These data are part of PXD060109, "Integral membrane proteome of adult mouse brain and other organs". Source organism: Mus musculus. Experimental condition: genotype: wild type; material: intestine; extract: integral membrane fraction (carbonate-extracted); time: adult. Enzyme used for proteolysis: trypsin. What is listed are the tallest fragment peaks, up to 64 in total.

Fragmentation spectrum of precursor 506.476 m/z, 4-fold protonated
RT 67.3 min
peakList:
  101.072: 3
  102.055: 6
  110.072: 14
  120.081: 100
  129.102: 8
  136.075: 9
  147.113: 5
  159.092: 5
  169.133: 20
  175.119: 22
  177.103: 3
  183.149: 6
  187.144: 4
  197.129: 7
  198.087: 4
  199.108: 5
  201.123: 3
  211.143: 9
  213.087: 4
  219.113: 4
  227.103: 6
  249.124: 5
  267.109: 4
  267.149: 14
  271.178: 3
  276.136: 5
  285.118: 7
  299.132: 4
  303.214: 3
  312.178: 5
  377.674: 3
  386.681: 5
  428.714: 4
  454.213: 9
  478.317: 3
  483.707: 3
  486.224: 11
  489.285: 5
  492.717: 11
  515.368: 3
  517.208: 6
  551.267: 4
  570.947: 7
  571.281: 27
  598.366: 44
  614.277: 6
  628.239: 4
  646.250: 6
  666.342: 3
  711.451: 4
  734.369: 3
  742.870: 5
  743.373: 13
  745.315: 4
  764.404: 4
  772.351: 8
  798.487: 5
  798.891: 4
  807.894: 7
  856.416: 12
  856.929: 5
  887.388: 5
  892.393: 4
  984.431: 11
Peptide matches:
- FFESYHEVPDGTQC(pam)HR	tentative, 40%
- something else	tentative, 60%
Peak labels: 101.072 = Imm-Q; 102.055 = Imm-E; 110.072 = Imm-H; 120.081 = Imm-F; 136.075 = Imm-Y; 169.133 = internal-VP-CO; 175.119 = y1; 197.129 = internal-VP; 213.087 = internal-PD; 267.109 = internal-HE; 267.149 = a2; 299.132 = y4-NH3 2+; 312.178 = y2; 377.674 = y6-H2O 2+; 386.681 = y6 2+; 486.224 = y3; 492.717 = y8 2+; 517.208 = internal-ESYH; 614.277 = y4; 772.351 = y6; 984.431 = y8